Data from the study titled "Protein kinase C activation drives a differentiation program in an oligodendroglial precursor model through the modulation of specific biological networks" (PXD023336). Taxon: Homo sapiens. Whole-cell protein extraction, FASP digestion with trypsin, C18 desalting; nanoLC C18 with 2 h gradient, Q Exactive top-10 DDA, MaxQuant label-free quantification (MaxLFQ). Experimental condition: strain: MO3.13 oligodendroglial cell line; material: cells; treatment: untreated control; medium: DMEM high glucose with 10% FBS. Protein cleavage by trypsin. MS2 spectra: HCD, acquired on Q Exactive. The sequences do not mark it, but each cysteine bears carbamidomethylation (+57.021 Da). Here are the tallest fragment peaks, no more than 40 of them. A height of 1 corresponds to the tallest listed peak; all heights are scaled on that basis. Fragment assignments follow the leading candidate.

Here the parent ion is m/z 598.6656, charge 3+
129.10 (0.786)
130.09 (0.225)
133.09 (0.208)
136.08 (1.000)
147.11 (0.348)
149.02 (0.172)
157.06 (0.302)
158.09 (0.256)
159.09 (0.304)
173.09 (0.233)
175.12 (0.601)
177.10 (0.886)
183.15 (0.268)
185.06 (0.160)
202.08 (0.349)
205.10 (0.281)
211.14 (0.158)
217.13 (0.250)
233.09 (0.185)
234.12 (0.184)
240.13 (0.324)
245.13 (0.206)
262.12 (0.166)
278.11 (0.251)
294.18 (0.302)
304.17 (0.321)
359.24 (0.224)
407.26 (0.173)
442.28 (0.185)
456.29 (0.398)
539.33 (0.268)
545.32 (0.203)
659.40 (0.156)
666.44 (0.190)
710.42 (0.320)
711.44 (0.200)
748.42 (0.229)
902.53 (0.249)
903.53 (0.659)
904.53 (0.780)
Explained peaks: 158.09 (a2); 175.12 (y1); 359.24 (y3); 456.29 (y4); 666.44 (y6); 748.42 (y15^2)
Candidate peptides: {"NALGPGLSPELGPLPALR and a sodium ion in place of a proton (+21.982 Da), position not fixed by the fragments": "possible"}